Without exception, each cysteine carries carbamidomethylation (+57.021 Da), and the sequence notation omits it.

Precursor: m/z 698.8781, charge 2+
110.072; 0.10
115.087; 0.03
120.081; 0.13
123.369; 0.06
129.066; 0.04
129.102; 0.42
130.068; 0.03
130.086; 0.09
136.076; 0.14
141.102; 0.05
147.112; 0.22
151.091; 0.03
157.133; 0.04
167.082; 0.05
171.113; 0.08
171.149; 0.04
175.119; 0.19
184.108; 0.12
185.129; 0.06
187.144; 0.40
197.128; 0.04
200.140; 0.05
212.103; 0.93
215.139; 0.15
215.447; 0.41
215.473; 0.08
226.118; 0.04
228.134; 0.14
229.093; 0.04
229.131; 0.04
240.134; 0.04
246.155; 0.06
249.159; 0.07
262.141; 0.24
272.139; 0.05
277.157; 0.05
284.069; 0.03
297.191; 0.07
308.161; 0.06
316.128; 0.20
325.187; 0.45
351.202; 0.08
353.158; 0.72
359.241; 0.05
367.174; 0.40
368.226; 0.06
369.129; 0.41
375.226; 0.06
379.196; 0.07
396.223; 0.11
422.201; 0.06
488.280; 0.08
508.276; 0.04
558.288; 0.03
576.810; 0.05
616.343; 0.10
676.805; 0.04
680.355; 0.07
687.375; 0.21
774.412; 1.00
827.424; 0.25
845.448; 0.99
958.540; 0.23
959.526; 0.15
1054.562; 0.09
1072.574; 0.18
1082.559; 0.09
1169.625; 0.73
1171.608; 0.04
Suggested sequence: AGVPNLASAQELAR
P(correct): 99%
Molecular formula: C59H101N19O20 | Mass error: -3.8 ppm | Backbone bonds with an ion: 12 of 13 | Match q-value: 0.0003 | Protein's organism: Brachypodium distachyon
Annotation: 129.07 -> b2, 157.13 -> int(LA-CO), 175.12 -> y1, 184.11 -> int(PN-CO), 185.13 -> int(LA), 197.13 -> int(VP), 200.14 -> a3, 212.10 -> int(PN), 228.13 -> b3, 229.13 -> y2-NH3, 246.16 -> y2, 297.19 -> a4, 325.19 -> b4, 359.24 -> y3, 379.20 -> y7-NH3++, 396.22 -> int(PNLA), 422.20 -> b5-NH3, 488.28 -> y4, 576.81 -> y11-NH3++, 616.34 -> y5, 687.38 -> y6, 774.41 -> y7, 845.45 -> y8, 958.54 -> y9, 1054.56 -> y10-H2O, 1072.57 -> y10, 1169.63 -> y11

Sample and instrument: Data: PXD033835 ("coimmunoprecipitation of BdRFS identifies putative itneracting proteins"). The material is from Brachypodium distachyon. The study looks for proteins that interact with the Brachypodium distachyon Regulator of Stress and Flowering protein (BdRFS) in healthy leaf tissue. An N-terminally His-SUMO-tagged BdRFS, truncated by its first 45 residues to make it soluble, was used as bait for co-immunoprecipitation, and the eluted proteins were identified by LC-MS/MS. Sample conditions: material: leaf; health: healthy; extract: co-immunoprecipitation eluate, in-gel trypsin digest. Peptides were produced with trypsin as the protease. Which instrument? Q Exactive HF. Fragments with a clear isotope pattern were recalculated as singly charged ions.